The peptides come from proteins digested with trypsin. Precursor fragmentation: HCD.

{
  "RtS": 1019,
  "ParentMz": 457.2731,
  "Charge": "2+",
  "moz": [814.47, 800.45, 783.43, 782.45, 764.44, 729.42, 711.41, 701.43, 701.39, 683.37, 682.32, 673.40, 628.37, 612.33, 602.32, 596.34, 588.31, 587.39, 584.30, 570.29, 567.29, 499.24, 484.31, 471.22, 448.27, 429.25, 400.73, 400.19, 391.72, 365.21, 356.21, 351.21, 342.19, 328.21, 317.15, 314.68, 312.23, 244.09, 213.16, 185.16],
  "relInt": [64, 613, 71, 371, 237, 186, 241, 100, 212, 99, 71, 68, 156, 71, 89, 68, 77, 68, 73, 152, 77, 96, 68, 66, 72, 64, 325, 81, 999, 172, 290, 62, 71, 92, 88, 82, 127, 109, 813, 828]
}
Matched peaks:
ion	m/z
y7-H2O^2+	391.72
y7	800.45
y7-H2O	782.45
y7^2+	400.73
y6-H2O^2+	356.21
y6-H2O	711.41
y6	729.42
y6^2+	365.21
y5	628.37
y5^2+	314.68
precursor-H2O^2+	448.27
y7-NH3	783.43
b5	484.31
First choice: LATVVPE[Carbamidomethyl]K (confidence 40%); or LATVVPEK[Carbamidomethyl] (confidence 5%)